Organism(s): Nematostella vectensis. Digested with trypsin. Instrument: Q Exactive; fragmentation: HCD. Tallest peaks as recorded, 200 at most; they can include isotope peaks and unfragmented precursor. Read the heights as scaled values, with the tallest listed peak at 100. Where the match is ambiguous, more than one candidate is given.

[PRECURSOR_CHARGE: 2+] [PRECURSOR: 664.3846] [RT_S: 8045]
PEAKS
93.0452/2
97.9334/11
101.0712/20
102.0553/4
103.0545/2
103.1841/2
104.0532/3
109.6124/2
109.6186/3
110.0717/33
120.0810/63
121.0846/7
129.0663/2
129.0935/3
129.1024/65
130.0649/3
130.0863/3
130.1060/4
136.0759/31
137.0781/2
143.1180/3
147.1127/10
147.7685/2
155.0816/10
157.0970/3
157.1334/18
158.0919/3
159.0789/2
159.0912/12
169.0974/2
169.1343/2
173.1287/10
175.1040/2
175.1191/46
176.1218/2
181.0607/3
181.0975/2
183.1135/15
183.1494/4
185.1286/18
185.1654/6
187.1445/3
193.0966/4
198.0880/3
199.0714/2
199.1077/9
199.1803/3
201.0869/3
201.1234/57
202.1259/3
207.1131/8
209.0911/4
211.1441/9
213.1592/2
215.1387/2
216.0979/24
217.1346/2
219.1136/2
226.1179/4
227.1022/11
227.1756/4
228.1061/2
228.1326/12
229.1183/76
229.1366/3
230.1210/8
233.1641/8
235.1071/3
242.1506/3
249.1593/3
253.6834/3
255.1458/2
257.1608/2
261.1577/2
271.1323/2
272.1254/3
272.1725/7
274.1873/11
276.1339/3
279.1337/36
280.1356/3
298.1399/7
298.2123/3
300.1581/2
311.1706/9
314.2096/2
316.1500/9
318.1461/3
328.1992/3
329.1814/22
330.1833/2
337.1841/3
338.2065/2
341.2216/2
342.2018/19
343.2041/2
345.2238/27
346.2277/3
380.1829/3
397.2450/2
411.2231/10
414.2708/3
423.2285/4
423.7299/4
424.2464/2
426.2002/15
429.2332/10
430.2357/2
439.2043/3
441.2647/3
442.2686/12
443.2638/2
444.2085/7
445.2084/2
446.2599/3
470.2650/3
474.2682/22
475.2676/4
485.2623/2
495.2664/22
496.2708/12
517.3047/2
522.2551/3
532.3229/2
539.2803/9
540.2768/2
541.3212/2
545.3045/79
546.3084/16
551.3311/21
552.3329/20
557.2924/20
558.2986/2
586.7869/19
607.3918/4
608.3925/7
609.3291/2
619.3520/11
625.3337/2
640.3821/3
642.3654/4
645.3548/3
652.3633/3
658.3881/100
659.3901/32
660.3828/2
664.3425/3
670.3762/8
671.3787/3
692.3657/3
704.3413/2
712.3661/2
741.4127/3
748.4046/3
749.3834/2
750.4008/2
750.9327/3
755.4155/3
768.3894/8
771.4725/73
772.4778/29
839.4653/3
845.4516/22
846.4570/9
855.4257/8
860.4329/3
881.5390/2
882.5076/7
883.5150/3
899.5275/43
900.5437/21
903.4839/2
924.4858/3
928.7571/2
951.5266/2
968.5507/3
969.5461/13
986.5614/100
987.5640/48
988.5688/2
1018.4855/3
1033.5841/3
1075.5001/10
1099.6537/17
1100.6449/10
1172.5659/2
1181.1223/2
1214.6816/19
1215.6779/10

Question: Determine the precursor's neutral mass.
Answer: The calculation (m/z − 1.00728) × 2 returns 1326.755 Da.

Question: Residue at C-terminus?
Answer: Arginine, written R.

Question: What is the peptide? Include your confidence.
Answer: IDISQLLAEAVR (99%)

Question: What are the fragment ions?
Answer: 175.1191 y1, 274.1873 y2, 345.2238 y3, 474.2682 y4, 545.3045 y5, 658.3881 y6, 771.4725 y7, 899.5275 y8, 986.5614 y9, 1099.6537 y10, 1214.6816 y11, 229.1183 b2, 342.2018 b3, 429.2332 b4, 557.2924 b5, 670.3762 b6, 158.0919 y1-NH3, 257.1608 y2-NH3, 328.1992 y3-NH3, 640.3821 y6-H2O, 882.5076 y8-NH3, 441.2647 y8-H2O^2, 968.5507 y9-H2O, 541.3212 y10-H2O^2, 411.2231 b4-H2O, 539.2803 b5-H2O, 652.3633 b6-H2O, 201.1234 a2, 314.2096 a3, 157.1334 internal LA-CO, 185.1286 internal LA, 198.0880 internal SQ-H2O, 199.1803 internal LL-CO, 201.0869 internal AE, 216.0979 internal SQ, 227.1756 internal LL, 242.1506 internal QL, 272.1254 internal AEA, 298.1399 internal DIS-H2O, 298.2123 internal LLA, 311.1706 internal ISQ-H2O, 316.1500 internal DIS, 329.1814 internal ISQ, 442.2686 internal ISQL, 444.2085 internal DISQ, 101.0712 imm. Q, 102.0553 imm. E, 176.1218 y1 13C, 202.1259 a2 13C, 230.1210 b2 13C, 330.1833 internal ISQ 13C, 343.2041 b3 13C, 346.2277 y3 13C, 430.2357 b4 13C, 445.2084 internal DISQ 13C, 475.2676 y4 13C, 546.3084 y5 13C, 558.2986 b5 13C, 659.3901 y6 13C, 671.3787 b6 13C, 772.4778 y7 13C, 883.5150 y8-NH3 13C, 987.5640 y9 13C, 988.5688 y9 13C2, 1215.6779 y11 13C

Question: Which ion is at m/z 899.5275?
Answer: Ion: y8. m/z: 899.5275. Corresponds to the last 8 residues (QLLAEAVR), charge 1+.